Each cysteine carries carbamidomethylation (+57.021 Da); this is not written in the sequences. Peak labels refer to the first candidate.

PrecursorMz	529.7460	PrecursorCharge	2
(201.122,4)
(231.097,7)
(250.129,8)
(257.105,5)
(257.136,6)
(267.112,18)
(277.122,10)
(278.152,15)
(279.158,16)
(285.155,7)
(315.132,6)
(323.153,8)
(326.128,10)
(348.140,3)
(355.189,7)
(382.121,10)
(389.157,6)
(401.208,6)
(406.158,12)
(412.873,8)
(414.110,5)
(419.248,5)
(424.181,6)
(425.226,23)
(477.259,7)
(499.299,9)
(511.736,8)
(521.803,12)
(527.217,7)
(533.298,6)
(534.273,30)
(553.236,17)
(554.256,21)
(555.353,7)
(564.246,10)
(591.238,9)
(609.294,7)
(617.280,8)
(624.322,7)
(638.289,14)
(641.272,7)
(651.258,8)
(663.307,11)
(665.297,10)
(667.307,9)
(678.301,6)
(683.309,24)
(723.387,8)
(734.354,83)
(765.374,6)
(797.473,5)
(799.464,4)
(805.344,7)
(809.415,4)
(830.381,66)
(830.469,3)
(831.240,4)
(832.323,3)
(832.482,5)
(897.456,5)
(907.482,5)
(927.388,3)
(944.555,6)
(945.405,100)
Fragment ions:
a2 201.122
y2 278.152
y3 425.226
y4 554.256
y5-H2O 665.297
y5 683.309
y6 830.381
y7-H2O 927.388
y7 945.405
Putative IDs:
#1 LDFEEFMK 99%
Modifications: none
Monoisotopic mass: 1057.4790 Da
Mass error: -1.5 ppm
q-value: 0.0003
Protein match: Mitochondrial adenyl nucleotide antiporter SLC25A24 (SLC25A24, Q6NUK1)
Location: 75-82
Neutral mass: 1057.477 Da

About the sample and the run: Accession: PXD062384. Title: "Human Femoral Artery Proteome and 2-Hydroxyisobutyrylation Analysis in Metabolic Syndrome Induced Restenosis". The sample analysed here came from Homo sapiens. Digestion: trypsin. The instrument in this experiment was timsTOF Pro. Peaks come from MaxQuant's processed lists, in which most multiply charged fragments are given as 1+.